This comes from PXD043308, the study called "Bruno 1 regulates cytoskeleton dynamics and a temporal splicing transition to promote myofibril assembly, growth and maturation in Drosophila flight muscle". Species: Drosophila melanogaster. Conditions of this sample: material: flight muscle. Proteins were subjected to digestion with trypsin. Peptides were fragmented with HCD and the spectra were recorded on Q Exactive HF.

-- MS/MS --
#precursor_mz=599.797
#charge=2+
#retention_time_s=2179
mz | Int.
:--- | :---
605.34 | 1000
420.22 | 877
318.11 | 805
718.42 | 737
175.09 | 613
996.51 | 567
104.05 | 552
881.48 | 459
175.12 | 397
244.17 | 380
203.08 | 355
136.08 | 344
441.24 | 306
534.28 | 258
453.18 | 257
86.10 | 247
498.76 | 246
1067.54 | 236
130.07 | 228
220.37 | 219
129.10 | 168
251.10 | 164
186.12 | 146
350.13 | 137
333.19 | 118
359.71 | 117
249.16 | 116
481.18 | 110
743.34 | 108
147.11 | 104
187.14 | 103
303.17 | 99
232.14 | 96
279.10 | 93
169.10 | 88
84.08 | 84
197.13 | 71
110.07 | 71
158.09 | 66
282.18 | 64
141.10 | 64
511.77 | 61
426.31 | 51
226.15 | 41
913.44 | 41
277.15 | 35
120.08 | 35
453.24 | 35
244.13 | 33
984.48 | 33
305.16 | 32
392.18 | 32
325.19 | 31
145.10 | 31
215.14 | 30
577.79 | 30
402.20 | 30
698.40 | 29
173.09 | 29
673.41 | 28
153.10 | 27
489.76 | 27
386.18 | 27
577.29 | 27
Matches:
* MADYLK(cam)STGR: 0.90
Modified residues: carbamidomethylation on K6 | Formula: C50H83N15O17S | Intensity explained: 79% | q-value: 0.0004 | Source protein: Aconitate hydratase, mitochondrial (mAcon1, Q9VIE8) | Position in protein: 310-319 | Organism: Drosophila melanogaster | Order taken from the database: none
Assigned peaks: y5 at 605.34; y4 at 420.22; b3 at 318.11; y6 at 718.42; a2 at 175.09; y8 at 996.51; imm(M) at 104.05; y7 at 881.48; y1 at 175.12; b2 at 203.08; imm(Y) at 136.08; y7^2 at 441.24; y9^2 at 534.28; a4 at 453.18; imm(L/I) at 86.10; y8^2 at 498.76; y9 at 1067.54; DY-CO internal at 251.10; ADY internal at 350.13; y3 at 333.19; y6^2 at 359.71; YL-CO internal at 249.16; b4 at 481.18; y5^2 at 303.17; y2 at 232.14; DY internal at 279.10; y1-NH3 at 158.09; YL internal at 277.15; DYL internal at 392.18; y8-H2O^2 at 489.76